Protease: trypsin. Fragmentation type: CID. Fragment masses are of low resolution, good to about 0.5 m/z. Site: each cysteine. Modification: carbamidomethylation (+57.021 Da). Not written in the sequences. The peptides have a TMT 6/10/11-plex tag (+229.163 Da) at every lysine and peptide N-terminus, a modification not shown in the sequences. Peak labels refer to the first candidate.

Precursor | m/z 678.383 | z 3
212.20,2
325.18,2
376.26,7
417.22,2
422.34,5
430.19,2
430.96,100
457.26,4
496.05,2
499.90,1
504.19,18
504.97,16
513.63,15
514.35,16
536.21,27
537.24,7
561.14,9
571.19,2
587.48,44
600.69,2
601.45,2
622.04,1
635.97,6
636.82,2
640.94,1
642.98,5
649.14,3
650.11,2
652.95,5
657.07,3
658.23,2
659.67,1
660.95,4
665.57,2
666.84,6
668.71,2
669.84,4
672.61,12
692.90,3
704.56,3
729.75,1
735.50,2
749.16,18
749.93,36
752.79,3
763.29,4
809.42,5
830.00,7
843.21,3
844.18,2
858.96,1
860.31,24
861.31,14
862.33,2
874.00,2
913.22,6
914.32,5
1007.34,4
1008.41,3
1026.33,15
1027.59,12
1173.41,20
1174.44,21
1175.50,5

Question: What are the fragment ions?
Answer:
* 325.18 = y3(2+)
* 376.26 = y1
* 430.96 = y5(2+)
* 504.19 = y6(2+)
* 513.63 = b6(2+)
* 536.21 = y2
* 537.24 = y2 iso1
* 561.14 = y7(2+)
* 587.48 = b7(2+)
* 649.14 = y3
* 672.61 = p-H2O(3+)
* 692.90 = b9(2+)
* 749.16 = b10(2+)
* 763.29 = y4
* 843.21 = y5-NH3
* 860.31 = y5
* 861.31 = y5 iso1
* 913.22 = b5
* 914.32 = b5 iso1
* 1007.34 = y6
* 1026.33 = b6
* 1173.41 = b7

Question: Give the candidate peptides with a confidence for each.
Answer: FYLPYIFPNICK [firm, 99%]

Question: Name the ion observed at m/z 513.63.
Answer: The signal at m/z 513.63 is annotated b6(2+): the first 6 residues (FYLPYI), charge 2+.

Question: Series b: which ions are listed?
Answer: b5, b6, b7, b9 and b10.

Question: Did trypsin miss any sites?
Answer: Missed sites: 0.

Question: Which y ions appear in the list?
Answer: y1, y2, y3, y4, y5, y6 and y7.